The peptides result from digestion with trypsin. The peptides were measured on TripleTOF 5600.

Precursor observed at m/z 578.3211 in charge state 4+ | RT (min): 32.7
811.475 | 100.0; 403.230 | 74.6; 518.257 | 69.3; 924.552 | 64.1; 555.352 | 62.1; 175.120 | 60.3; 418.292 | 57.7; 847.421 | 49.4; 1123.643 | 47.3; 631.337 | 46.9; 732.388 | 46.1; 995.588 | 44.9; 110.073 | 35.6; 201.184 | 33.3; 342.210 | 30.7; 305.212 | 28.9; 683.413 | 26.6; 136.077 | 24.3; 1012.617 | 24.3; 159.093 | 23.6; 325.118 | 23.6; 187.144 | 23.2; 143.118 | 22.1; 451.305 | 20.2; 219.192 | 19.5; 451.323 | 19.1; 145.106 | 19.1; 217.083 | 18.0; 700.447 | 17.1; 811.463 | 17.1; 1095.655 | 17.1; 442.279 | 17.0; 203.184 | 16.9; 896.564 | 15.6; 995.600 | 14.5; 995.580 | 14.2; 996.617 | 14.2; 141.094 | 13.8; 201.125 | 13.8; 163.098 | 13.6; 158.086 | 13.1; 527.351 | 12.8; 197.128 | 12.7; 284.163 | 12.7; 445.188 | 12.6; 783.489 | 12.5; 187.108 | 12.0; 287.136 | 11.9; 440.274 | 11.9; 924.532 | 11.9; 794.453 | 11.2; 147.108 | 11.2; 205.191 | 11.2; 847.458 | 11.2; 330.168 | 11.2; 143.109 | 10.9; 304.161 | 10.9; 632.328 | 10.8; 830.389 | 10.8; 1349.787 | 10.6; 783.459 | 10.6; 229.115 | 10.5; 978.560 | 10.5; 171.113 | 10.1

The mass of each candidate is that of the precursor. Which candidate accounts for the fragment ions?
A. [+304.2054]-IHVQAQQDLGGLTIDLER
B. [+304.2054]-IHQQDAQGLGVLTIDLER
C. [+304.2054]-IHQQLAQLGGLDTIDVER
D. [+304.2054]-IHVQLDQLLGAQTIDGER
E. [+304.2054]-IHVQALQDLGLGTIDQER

C
The matched b and y ions number 4 for A, 7 for B, 15 for C, 4 for D and 4 for E.

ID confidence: 99%
Assignments: imm. H (110.073); internal LG-CO (143.118); internal LG (171.113); y1 (175.120); internal DT (217.083); y2-NH3 (287.136); y2 (304.161); whole tag (305.212); internal LDT (330.168); b3²⁺ (342.210); y3 (403.230); b1 (418.292); y4 (518.257); a2 (527.351); b2 (555.352); y5 (631.337); b3 (683.413); y6 (732.388); b4-NH3 (794.453); b4 (811.475); y7-NH3 (830.389); y7 (847.421); a5 (896.564); b5 (924.552); b6-NH3 (978.560); b6 (995.588); a7 (1095.655); b7 (1123.643)